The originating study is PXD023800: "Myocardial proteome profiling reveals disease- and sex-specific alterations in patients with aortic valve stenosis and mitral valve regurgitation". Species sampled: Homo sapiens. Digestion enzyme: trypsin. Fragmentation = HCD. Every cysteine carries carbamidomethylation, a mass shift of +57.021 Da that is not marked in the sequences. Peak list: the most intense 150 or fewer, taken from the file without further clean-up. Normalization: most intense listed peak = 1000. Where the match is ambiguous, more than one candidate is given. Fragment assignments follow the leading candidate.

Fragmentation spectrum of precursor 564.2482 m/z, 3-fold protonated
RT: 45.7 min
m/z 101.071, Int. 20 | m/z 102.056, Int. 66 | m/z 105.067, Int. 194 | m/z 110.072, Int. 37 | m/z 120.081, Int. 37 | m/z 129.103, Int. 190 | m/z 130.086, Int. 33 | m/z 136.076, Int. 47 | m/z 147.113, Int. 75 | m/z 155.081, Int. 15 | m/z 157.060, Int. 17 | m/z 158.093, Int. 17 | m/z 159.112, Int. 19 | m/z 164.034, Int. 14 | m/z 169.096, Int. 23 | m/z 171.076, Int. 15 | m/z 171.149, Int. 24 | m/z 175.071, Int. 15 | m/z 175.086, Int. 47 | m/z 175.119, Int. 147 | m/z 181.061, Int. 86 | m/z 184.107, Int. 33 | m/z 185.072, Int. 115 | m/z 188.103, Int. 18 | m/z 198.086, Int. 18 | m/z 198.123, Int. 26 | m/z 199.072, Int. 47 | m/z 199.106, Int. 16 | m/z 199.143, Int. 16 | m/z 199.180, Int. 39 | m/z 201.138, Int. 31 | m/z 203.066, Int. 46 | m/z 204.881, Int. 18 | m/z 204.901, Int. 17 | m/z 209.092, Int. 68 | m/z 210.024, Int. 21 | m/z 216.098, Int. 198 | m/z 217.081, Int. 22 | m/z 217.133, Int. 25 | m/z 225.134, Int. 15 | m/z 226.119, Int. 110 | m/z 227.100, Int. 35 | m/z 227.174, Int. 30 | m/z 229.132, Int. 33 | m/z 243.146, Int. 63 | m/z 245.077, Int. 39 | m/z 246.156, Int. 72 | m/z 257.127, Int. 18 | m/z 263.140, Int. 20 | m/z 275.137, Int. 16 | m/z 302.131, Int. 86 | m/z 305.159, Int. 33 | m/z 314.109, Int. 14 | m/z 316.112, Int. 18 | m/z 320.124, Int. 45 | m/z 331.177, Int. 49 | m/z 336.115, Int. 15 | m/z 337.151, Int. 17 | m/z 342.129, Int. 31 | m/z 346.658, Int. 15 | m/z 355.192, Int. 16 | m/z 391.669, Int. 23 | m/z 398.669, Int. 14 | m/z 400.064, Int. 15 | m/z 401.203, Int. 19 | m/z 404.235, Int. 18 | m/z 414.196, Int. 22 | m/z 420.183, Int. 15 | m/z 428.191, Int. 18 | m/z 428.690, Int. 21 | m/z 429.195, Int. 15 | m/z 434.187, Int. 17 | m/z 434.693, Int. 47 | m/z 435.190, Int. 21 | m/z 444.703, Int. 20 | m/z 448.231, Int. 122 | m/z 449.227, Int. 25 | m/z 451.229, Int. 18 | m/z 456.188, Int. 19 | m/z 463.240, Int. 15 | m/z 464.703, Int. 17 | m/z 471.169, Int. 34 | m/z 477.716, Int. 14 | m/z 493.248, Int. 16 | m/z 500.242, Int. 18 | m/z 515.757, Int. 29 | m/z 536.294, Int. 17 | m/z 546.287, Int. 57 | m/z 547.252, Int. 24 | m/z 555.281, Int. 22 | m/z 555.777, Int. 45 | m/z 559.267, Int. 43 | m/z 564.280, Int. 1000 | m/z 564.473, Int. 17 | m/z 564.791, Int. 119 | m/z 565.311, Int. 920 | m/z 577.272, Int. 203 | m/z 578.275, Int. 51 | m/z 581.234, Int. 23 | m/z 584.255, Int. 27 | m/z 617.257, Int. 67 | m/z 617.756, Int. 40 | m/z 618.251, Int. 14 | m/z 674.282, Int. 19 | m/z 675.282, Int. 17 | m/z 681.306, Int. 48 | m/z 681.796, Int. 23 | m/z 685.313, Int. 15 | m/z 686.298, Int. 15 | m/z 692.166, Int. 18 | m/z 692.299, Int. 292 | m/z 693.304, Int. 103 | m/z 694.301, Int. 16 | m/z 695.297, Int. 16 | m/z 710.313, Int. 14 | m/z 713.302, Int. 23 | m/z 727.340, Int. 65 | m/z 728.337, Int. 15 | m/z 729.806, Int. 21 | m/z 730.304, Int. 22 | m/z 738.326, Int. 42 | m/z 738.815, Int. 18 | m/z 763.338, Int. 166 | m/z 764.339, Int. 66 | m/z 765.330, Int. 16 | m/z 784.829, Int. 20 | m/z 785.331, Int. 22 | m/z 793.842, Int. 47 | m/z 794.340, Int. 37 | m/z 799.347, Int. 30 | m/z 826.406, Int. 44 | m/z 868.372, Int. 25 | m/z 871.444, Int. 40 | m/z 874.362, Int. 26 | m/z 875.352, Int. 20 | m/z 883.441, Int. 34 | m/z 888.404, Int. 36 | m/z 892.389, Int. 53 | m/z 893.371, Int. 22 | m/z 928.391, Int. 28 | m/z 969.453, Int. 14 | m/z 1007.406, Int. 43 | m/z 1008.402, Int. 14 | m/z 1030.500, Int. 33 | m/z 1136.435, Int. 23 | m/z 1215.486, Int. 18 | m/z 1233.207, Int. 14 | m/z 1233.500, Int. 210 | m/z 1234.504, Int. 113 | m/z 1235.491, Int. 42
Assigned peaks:
- y(1), 175.119
- y(2), 246.156
- y(3), 448.231
- y(4), 577.272
- y(5), 692.299
- y(5) 2+, 346.658
- y(6), 763.338
- y(7), 892.389
- y(8), 1007.406
- y(10), 1233.500
- y(10) 2+, 617.257
- y(11) 2+, 681.306
- y(12) 2+, 738.326
- b(2), 216.098
- b(8), 928.391
- b(8) 2+, 464.703
- y(1)-NH3, 158.093
- y(2)-NH3, 229.132
- y(4)-H2O, 559.267
- y(5)-H2O, 674.282
- y(7)-H2O, 874.362
- y(7)-NH3, 875.352
- y(10)-H2O, 1215.486
- y(12)-NH3 2+, 729.806
- y(13)-NH3 2+, 793.842
- b(2)-H2O, 198.086
- b(2)-NH3, 199.072
- b(7)-NH3 2+, 391.669
- b(8)-NH3 2+, 456.188
- a(2), 188.103
- int PE-CO, 199.106
- int PE-H2O, 209.092
- int ED-CO, 217.081
- int PE, 227.100
- int NK, 243.146
- int ED, 245.077
- int DEA, 316.112
- int PED, 342.129
- int PEDE, 471.169
- immonium Q, 101.071
- immonium E, 102.056
- y(4) isotope, 578.275
- y(10) 2+ isotope, 617.756
- y(5) isotope, 693.304
- y(12)-NH3 2+ isotope, 730.304
- y(6) isotope, 764.339
- y(13)-NH3 2+ isotope, 794.340
- y(8) isotope, 1008.402
- y(10) isotope, 1234.504
Proposed sequence: SQNKPEDEADEW[+15.9949]AR
Match confidence: 90%
Modified residues: oxidation on W12 | Elemental formula: C69H103N21O29 | Theoretical neutral mass: 1689.7231 Da | Mass error: -0.2 ppm | Backbone bonds with an ion: 11 of 13 | Protein match: LIM domain-binding protein 3 (LDB3, O75112) | Residues: 252-265 | Protein's organism: Homo sapiens | Measured neutral mass: 1689.723 Da | Order taken from the database: S1-Q2, P5-E6